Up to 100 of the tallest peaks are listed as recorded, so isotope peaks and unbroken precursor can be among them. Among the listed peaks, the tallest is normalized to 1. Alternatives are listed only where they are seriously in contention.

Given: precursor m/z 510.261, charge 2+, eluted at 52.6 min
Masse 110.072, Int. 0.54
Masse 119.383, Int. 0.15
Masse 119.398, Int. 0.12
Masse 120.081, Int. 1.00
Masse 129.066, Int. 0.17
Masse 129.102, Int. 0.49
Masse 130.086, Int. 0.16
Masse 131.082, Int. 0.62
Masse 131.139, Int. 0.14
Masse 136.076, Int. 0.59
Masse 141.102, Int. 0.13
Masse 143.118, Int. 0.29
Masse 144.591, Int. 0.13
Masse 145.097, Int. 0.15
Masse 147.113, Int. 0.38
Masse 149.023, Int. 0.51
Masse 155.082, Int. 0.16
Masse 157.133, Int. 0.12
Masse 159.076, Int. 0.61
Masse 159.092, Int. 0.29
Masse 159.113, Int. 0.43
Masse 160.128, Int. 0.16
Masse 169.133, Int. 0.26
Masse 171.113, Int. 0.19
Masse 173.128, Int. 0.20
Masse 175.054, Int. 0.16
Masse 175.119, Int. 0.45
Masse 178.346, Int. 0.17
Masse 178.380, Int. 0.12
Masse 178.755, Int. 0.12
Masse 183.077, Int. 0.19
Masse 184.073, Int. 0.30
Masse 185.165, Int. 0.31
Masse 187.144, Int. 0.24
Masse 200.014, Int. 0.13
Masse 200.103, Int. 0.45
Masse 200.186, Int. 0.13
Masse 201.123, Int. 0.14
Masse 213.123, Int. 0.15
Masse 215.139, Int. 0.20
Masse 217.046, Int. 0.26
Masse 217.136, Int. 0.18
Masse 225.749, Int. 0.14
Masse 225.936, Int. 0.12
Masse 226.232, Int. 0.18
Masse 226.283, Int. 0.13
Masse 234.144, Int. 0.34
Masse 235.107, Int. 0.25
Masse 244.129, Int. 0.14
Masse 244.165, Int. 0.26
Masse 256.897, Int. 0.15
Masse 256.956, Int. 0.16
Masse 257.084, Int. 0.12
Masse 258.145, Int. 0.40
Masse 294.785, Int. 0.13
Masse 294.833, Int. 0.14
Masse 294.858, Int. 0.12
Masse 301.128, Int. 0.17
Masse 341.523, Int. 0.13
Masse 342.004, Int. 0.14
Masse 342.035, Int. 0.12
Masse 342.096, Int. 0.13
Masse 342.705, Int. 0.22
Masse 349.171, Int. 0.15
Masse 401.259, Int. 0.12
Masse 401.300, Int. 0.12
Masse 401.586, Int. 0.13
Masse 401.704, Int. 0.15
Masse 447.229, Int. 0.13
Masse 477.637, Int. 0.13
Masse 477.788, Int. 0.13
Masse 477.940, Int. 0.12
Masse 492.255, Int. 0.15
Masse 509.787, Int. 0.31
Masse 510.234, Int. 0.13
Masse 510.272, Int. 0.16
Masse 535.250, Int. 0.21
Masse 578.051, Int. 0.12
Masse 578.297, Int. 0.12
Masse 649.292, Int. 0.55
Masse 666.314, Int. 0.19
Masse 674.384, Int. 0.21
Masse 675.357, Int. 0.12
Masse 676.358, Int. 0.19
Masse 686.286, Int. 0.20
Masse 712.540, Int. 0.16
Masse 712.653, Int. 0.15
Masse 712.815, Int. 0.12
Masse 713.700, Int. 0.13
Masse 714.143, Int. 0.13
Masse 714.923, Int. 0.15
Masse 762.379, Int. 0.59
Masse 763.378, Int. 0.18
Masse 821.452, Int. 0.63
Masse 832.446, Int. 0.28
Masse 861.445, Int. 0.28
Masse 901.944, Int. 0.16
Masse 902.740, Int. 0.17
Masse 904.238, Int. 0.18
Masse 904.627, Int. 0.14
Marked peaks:
147.113 y1
234.144 y2
349.171 y3
535.250 y4
649.292 y5
762.379 y6
861.445 y7
159.076 b2
258.145 b3
129.102 y1-H2O
130.086 y1-NH3
131.082 a2
159.092 immonium W
763.378 y6 isotope
Matches:
1) SAVLNWDSK (99%)
Share of listed intensity explained: 23%; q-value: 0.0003

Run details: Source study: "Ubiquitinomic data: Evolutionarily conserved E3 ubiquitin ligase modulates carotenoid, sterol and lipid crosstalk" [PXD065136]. The biological material was derived from Phaffia rhodozyma. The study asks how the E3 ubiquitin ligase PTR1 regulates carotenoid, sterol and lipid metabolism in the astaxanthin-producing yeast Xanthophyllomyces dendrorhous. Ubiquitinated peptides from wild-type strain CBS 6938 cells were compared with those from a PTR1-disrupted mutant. Experimental condition: strain: CBS 6938; material: cells; time: 12 h culture; extract: K-ε-GG ubiquitin remnant peptide enrichment. Proteolytic enzyme: trypsin. Mass spectrometer: Q Exactive HF-X. Fragmentation method: HCD.